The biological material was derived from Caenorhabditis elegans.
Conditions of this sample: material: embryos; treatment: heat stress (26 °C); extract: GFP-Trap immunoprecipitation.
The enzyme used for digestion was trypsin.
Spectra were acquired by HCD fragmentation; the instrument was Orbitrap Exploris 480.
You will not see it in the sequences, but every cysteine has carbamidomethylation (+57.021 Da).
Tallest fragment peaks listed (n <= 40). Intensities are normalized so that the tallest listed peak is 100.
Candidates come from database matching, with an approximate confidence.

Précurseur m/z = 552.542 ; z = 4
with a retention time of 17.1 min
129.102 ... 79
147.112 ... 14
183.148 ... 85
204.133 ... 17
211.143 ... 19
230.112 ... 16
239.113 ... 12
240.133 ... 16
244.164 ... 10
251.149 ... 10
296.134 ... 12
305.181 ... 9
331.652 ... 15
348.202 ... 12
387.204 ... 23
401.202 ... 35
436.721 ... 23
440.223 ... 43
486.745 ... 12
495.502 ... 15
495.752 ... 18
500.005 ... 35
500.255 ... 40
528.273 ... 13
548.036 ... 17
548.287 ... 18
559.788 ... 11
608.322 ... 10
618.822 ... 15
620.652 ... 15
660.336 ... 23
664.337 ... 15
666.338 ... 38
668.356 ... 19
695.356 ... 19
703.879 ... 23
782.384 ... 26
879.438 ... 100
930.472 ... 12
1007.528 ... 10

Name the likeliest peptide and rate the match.
PIHTSAGHAVTQKPSSTTTTGK, 99%

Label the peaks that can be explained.
y1: 147.112
y2: 204.133
y3: 305.181
y6: 608.322
y7: 695.356
y8: 782.384
y9: 879.438
y9^2: 440.223
y10: 1007.528
y12^2: 618.822
y13^2: 668.356
y14^2: 703.879
y19^2: 930.472
y19^3: 620.652
y20^3: 666.338
y20^4: 500.005
y21^4: 528.273
b2: 211.143
b3: 348.202
b7: 664.337
b8^2: 401.202
b9^2: 436.721
y1-H2O: 129.102
y10-NH3^2: 495.752
y11-NH3^2: 559.788
a2: 183.148
prec-H2O^4: 548.036
prec-NH3^4: 548.287
internal-TQ: 230.112
internal-HT: 239.113
internal-IH: 251.149
y20^4 iso1: 500.255